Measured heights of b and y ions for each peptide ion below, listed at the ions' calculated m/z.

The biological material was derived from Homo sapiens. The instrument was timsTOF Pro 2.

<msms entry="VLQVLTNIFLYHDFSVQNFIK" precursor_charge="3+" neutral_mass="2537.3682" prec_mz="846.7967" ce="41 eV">
<x>341.218 699.346 748.435 885.964 982.536 993.510 1099.586 1163.615 1234.621</x>
<intensity>96 88 100 96 11 92 67 46 43</intensity>
<assignment>"b3" "y11^2" "y6" "y14^2" "y8" "y16^2" "y18^2" "y19^2" "y10"</assignment>
</msms>

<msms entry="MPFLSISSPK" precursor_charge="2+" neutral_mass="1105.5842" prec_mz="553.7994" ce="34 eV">
<x>229.101 244.166 331.198 376.169 418.230 489.253 531.314 576.285 618.346 689.369 731.430 776.401 878.498 975.551</x>
<intensity>9 9 24 19 22 15 10 8 57 14 29 9 100 14</intensity>
<assignment>"b2" "y2" "y3" "b3" "y4" "b4" "y5" "b5" "y6" "b6" "y7" "b7" "y8" "y9"</assignment>
</msms>

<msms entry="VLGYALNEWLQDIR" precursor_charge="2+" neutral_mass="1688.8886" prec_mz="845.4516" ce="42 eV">
<x>270.181 288.203 403.230 433.245 504.282 531.289 617.366 644.373 731.409 830.452 860.451 959.495 1046.531 1073.537 1159.615 1186.621 1257.659 1420.722 1477.743</x>
<intensity>56 56 100 37 12 34 46 44 19 53 23 66 6 52 56 35 38 27 42</intensity>
<assignment>"b3" "y2" "y3" "b4" "b5" "y4" "b6" "y5" "b7" "y6" "b8" "y7" "b9" "y8" "b10" "y9" "y10" "y11" "y12"</assignment>
</msms>

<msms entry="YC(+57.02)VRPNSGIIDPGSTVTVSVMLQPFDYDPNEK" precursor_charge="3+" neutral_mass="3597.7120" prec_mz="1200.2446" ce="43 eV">
<x>390.198 487.251 579.271 602.278 626.778 638.311 683.320 765.341 841.890 858.922 880.368 891.424 909.446 934.420 941.948 958.980 1002.496 1052.031 1117.551 1124.490 1160.588 1162.559 1174.093 1238.122 1252.548 1275.615 1276.615 1286.649 1365.632 1417.696 1496.673 1499.228 1556.741</x>
<intensity>30 46 31 67 86 80 67 39 74 39 63 53 54 41 39 33 74 97 61 100 36 66 77 54 18 37 48 27 18 32 50 97 48</intensity>
<assignment>"y3" "y4" "b4" "y5" "y10^2" "b11^2" "y11^2" "y6" "y14^2" "b16^2" "y7" "y15^2" "b17^2" "b8" "y16^2" "b18^2" "b19^2" "b20^2" "b21^2" "y9" "b10" "y21^2" "b22^2" "b23^2" "y10" "b11" "y23^2" "b24^2" "y11" "b26^2" "y12" "b27^2" "b28^2"</assignment>
</msms>

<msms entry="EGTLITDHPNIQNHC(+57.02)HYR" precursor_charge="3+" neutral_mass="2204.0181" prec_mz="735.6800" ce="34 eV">
<x>401.203 635.272 669.810 846.376 1009.984 1038.495</x>
<intensity>100 72 82 69 50 36</intensity>
<assignment>"b4" "y4" "y10^2" "y13^2" "y16^2" "y17^2"</assignment>
</msms>

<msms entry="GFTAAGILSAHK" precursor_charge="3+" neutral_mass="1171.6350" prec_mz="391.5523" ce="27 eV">
<x>284.172 355.209 442.241 505.241 555.325 668.409 725.430 796.468 867.505</x>
<intensity>74 100 92 64 78 79 70 47 67</intensity>
<assignment>"y2" "y3" "y4" "b6" "y5" "y6" "y7" "y8" "y9"</assignment>
</msms>

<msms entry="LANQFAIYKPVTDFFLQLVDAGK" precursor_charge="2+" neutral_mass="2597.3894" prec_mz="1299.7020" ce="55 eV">
<x>275.171 390.198 489.267 645.336 758.420 921.483 1137.630 1245.699 1353.705 1461.774</x>
<intensity>83 57 100 67 54 41 41 35 8 8</intensity>
<assignment>"y3" "y4" "y5" "b6" "b7" "b8" "y10" "b11" "y12" "b13"</assignment>
</msms>

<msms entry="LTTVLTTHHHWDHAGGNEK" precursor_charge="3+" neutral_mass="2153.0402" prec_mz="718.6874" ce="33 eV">
<x>415.255 504.241 575.278 575.755 644.284 664.349 712.337 712.814 790.392 813.861 827.364 870.404 919.938 939.953 970.462 1004.475 1013.444 1020.985 1150.502 1287.561</x>
<intensity>57 29 37 77 59 28 62 50 77 57 90 98 88 60 100 67 57 69 49 51</intensity>
<assignment>"b4" "y5" "y6" "y10^2" "y11^2" "b11^2" "y7" "y12^2" "b13^2" "y14^2" "y8" "y15^2" "y16^2" "b17^2" "y17^2" "b18^2" "y9" "y18^2" "y10" "y11"</assignment>
</msms>